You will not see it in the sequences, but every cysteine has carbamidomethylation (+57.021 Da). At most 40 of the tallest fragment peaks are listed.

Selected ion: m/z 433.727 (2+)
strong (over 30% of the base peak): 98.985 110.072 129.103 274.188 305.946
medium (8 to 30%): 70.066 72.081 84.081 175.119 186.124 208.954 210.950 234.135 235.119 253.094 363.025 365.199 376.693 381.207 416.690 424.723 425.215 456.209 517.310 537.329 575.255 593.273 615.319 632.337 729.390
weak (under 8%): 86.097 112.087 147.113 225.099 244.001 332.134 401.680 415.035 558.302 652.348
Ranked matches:
  HPDKDVR (0.99)
PTMs: none
Explained intensity: 59%
Bond coverage: 5 of 6
Organism: Homo sapiens
Observed mass: 865.439 Da
Residues whose order the peaks leave open: K4-D5
Marked peaks: {"110.072": "immonium H", "274.188": "y2", "175.119": "y1", "729.390": "y6", "424.723": "precursor-H2O²⁺", "84.081": "immonium K-NH3", "365.199": "y6²⁺", "235.119": "b2", "70.066": "immonium P", "575.255": "b5-H2O", "425.215": "precursor-NH3²⁺", "517.310": "y4", "632.337": "y5", "456.209": "int PDKD", "72.081": "immonium V", "593.273": "b5", "332.134": "b3-H2O", "112.087": "immonium R-NH3"}

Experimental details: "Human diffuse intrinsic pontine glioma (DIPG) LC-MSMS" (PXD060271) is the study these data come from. The sample analysed here came from Homo sapiens. The sample: material: cells; extract: anti-Flag immunoprecipitation. Digest: trypsin. The instrument in this experiment was Q Exactive HF; ions were fragmented by HCD.